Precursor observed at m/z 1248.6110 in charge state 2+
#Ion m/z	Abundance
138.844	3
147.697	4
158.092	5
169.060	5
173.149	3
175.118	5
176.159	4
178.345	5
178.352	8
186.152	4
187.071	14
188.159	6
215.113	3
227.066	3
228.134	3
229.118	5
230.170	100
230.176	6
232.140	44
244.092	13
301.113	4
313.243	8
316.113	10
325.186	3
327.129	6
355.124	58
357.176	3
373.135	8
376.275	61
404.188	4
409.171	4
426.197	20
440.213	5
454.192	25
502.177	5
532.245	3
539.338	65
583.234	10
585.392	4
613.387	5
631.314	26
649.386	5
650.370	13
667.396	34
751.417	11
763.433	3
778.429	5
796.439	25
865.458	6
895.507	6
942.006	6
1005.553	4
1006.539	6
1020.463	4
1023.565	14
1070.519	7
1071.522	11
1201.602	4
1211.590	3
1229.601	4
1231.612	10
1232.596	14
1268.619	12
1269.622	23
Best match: (ac)-SGEGENPASK(tmt)PTPVQDVQGDGR, probability 0.99
Modified residues: acetylation on the N-terminus and a TMT 6/10/11-plex tag on K10
Mass error: -0.7 ppm
Matched intensity: 42%
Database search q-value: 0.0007
Order not shown by the fragments: S1-G2, N6-K10, P11-T12, P13-D16, G19-D20
What each peak is:
y1-NH3 158.092
b2-H2O 169.060
y1 175.118
b2 187.071
y2-NH3 215.113
intact tag 230.170
y2 232.140
GEG internal 244.092
GEN internal 301.113
b3 316.113
PVQ internal 325.186
b4-H2O 355.124
b4 373.135
y4 404.188
PVQD internal 440.213
b5 502.177
y5 532.245
PASK(tmt) internal 613.387
y6 631.314
y10 1070.519
y12 1268.619

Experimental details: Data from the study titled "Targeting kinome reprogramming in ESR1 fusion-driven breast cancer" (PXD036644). Species in the dataset: Homo sapiens and Mus musculus. Proteins were proteolysed with trypsin. Note that the data were acquired on LTQ Orbitrap with HCD fragmentation.